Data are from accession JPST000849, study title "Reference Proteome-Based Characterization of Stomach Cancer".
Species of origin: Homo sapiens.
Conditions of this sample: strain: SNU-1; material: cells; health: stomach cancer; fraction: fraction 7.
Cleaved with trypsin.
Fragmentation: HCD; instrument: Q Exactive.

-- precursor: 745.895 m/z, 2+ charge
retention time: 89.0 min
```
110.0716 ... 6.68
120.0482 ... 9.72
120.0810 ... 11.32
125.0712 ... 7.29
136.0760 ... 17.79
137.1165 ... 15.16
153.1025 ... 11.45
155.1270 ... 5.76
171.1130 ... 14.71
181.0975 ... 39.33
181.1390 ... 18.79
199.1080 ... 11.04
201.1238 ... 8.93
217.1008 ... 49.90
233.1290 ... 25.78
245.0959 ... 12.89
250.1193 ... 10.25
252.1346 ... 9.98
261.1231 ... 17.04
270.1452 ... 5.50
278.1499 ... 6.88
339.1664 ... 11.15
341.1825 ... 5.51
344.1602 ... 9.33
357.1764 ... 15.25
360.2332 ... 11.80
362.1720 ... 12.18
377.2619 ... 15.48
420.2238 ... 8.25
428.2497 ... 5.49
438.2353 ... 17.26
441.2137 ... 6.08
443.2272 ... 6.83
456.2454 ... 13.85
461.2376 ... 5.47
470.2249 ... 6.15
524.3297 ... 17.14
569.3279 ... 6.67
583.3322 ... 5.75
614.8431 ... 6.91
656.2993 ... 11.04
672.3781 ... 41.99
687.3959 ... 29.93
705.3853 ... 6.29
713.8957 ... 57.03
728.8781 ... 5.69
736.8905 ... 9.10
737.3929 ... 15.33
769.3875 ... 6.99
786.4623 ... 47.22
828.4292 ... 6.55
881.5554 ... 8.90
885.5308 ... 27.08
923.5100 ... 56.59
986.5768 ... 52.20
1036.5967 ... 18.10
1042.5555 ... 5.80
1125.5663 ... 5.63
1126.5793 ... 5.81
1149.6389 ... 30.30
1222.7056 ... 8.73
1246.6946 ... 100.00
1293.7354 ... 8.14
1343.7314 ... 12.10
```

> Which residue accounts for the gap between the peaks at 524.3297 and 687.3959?
With a residue mass of 163.0633, tyrosine (Y) matches the gap of 163.0662.

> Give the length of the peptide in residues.
Its length is 12 residues.

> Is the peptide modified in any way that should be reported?
Yes. To be listed: oxidation on M1 and a heavy SILAC label on R12.

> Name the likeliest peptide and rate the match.
M(+15.99)PPYTVVYFPVR(+6.02) (99%)

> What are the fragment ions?
m/z 1246.6946: y10
m/z 713.8957: precursor-CH4SO²⁺
m/z 986.5768: y8
m/z 217.1008: a2
m/z 786.4623: y6
m/z 672.3781: y11²⁺
m/z 181.0975: b2-CH4SO
m/z 1149.6389: y9
m/z 687.3959: y5
m/z 885.5308: y7
m/z 233.1290: int PY-CO
m/z 181.1390: y1
m/z 136.0760: Y immonium
m/z 524.3297: y4
m/z 261.1231: int PY
m/z 377.2619: y3
m/z 737.3929: precursor-H2O²⁺ 13C
m/z 245.0959: b2
m/z 362.1720: int PYT
m/z 360.2332: y3-NH3
m/z 120.0810: F immonium
m/z 120.0482: a1
m/z 344.1602: int PYT-H2O
m/z 736.8905: precursor-H2O²⁺
m/z 201.1238: int TV
m/z 614.8431: y10-H2O²⁺
m/z 278.1499: b3-CH4SO
m/z 441.2137: b4-CH4SO
m/z 461.2376: int PYTV

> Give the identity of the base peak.
Peak at m/z 1246.6946, assigned y10: the last 10 residues (PYTVVYFPVR), charge 1+.

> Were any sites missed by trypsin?
It has none.

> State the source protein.
Glutathione S-transferase P (GSTP1, P09211), residues 1 to 12.

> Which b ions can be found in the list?
b2.